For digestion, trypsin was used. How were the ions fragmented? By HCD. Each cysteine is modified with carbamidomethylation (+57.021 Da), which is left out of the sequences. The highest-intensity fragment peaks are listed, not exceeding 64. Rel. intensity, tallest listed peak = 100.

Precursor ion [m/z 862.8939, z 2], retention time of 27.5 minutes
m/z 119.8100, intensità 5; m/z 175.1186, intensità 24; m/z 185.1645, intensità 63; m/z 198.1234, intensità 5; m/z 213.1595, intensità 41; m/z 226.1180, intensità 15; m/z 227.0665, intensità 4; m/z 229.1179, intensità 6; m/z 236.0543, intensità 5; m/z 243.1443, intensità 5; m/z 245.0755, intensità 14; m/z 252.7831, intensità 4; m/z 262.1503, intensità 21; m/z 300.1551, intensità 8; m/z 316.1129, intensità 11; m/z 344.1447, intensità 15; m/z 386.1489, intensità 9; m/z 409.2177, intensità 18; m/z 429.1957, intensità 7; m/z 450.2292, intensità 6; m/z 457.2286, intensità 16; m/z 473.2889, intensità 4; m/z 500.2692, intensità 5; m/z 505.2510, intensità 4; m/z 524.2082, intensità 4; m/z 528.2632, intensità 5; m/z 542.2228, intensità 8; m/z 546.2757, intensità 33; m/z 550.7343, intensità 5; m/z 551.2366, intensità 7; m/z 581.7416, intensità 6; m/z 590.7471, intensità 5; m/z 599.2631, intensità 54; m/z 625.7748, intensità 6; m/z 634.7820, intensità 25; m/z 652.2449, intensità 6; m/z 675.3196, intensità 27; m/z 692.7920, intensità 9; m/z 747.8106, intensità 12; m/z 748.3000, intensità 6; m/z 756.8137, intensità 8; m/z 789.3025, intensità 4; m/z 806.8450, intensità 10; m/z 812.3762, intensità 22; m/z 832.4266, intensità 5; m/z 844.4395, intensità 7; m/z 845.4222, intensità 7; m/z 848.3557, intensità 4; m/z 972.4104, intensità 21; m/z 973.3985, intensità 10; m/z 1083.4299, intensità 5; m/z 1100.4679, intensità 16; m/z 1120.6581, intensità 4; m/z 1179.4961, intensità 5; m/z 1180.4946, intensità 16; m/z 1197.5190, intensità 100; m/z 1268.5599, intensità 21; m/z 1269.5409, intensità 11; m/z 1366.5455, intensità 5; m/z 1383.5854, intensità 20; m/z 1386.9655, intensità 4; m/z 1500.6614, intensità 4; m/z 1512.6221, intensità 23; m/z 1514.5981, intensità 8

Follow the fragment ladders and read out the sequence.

The precursor has m/z 862.8939 and charge 2+, which gives a neutral mass of 1723.773 Da.

y series | from C-terminus | start H2O + H+ (19.018):
y1 175.1186: +156.1008 = R
y2 262.1503: +87.0317 = S
y3 409.2177: +147.0674 = F
y4 546.2757: +137.0580 = H
y5 675.3196: +129.0439 = E
y6 812.3762: +137.0566 = H
y7 972.4104: +160.0342 = C(+57.02)
y8 1100.4679: +128.0575 = Q
y9 1197.5190: +97.0511 = P
y10 1268.5599: +71.0409 = A
y11 1383.5854: +115.0255 = D
y12 1512.6221: +129.0367 = E
MH+ exceeds the last y ion by 212.16, corresponding to a mass that would fit L/I + V

b ions read from the N-terminal end; the starting point is a proton (1.007):
b2 213.1595: +212.1522 = a mass that would fit L/I + V
b4 457.2286: +244.0691 = a mass that would fit D + E, or M(+15.99) + P
b5 528.2632: +71.0346 = A
b ion 1179.4961: +651.2329 = an open gap

These singly charged ions give only part of the sequence: {212.1522}EDAPQCHEHFSR.

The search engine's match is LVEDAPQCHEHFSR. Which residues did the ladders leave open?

- LV: calculated 212.152, observed 212.1522
Total: 1723.774 Da calculated, 1723.773 Da from the precursor.

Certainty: very high
Peak assignments: y1 (175.12), y2 (262.15), y3 (409.22), y4 (546.28), y5 (675.32), y6 (812.38), y7 (972.41), y8 (1100.47), y8++ (550.73), y9 (1197.52), y9++ (599.26), y10 (1268.56), y10++ (634.78), y11 (1383.59), y12 (1512.62), y12++ (756.81), b2 (213.16), b4 (457.23), b5 (528.26), b10 (1179.50), y8-NH3 (1083.43), y8-NH3++ (542.22), y9-NH3 (1180.49), y9-NH3++ (590.75), y10-H2O++ (625.77), y11-NH3 (1366.55), y12-H2O++ (747.81), y12-NH3++ (748.30), b10-NH3++ (581.74), a2 (185.16), a5 (500.27), internal-PQ-CO (198.12), internal-PQ (226.12), internal-ED-H2O (227.07), internal-VE (229.12), internal-ED (245.08), internal-EDA (316.11), internal-VED (344.14), internal-PQC (386.15), internal-HEHF (551.24), internal-PQCHE (652.24), internal-PQCHEH (789.30)